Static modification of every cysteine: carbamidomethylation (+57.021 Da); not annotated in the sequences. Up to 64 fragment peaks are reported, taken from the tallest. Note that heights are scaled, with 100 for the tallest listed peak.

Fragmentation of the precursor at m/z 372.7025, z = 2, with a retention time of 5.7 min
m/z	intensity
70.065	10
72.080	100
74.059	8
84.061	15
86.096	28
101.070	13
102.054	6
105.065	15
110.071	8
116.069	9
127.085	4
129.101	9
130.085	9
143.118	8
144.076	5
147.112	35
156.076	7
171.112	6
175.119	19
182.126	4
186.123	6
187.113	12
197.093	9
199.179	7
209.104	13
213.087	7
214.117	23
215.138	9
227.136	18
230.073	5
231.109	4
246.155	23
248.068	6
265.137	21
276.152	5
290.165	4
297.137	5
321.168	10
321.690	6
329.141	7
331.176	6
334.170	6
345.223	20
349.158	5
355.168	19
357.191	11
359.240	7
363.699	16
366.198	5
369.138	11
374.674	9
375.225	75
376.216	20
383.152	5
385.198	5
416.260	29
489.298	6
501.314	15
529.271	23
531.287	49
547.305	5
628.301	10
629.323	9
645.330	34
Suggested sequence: VNDAVAR, almost certain, 99%
Modifications: none; Molecular formula: C30H53N11O11; Precursor mass error: -2.9 ppm; Matched intensity: 38%; Protein's organism: Pseudomonas taiwanensis; Observed mass: 743.390 Da; Order not fixed by the main ion series: none
Matched peaks:
72.080 → immonium V
531.287 → y5
645.330 → y6
416.260 → y4
214.117 → b2
246.155 → y2
345.223 → y3
175.119 → y1
363.699 → parent-H2O 2+
628.301 → y6-NH3
197.093 → b2-NH3
329.141 → b3
186.123 → a2
383.152 → b4-NH3

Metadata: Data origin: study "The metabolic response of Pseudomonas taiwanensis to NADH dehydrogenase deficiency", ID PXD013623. The biological source of the sample is Pseudomonas taiwanensis. Conditions of this sample: strain: VLB120; material: cells. Digestion protease: trypsin. The experiment used 6550 iFunnel Q-TOF LC/MS as its mass spectrometer.